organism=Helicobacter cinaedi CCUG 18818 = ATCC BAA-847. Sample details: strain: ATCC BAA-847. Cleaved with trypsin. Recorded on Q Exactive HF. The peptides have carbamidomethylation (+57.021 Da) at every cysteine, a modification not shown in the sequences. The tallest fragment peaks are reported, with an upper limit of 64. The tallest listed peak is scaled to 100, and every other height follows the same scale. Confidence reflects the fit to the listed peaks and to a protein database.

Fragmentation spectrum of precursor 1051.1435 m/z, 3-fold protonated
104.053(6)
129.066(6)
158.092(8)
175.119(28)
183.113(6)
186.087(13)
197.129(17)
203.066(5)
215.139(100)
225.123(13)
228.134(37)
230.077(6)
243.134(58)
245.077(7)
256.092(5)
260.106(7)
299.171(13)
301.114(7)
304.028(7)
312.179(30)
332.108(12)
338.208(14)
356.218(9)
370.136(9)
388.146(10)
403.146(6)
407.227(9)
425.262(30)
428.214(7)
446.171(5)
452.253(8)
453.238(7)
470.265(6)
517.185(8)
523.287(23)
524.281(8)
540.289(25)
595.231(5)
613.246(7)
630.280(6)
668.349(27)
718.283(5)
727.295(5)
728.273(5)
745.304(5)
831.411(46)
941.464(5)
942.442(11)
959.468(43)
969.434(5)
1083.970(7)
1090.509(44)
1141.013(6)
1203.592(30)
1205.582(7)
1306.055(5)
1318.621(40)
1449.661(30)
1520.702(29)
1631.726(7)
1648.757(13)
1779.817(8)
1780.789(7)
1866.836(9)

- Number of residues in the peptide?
  Number of residues: 27.

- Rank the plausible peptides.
  EILNASDEINDASMQAMDLMQYQDIHR
Conf.: firm

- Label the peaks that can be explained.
  104.053 imm(M), 158.092 y1-NH3, 175.119 y1, 186.087 int NA, 203.066 int SD, 215.139 a2, 225.123 b2-H2O, 228.134 int LN, 230.077 int ND, 243.134 b2, 245.077 int DE, 260.106 int MQ, 299.171 int LNA, 301.114 int NDA, 312.179 y2, 332.108 int SDE, 338.208 b3-H2O, 356.218 b3, 388.146 int NASD, 403.146 int ASDE, 425.262 y3, 446.171 int QAMD, 452.253 b4-H2O, 453.238 b4-NH3, 470.265 b4, 523.287 b5-H2O, 540.289 y4, 668.349 y5, 831.411 y6, 941.464 y7-H2O, 942.442 y7-NH3, 959.468 y7, 969.434 y16++, 1083.970 y18++, 1090.509 y8, 1203.592 y9, 1306.055 y22++, 1318.621 y10, 1449.661 y11, 1520.702 y12, 1631.726 b15, 1648.757 y13, 1866.836 y15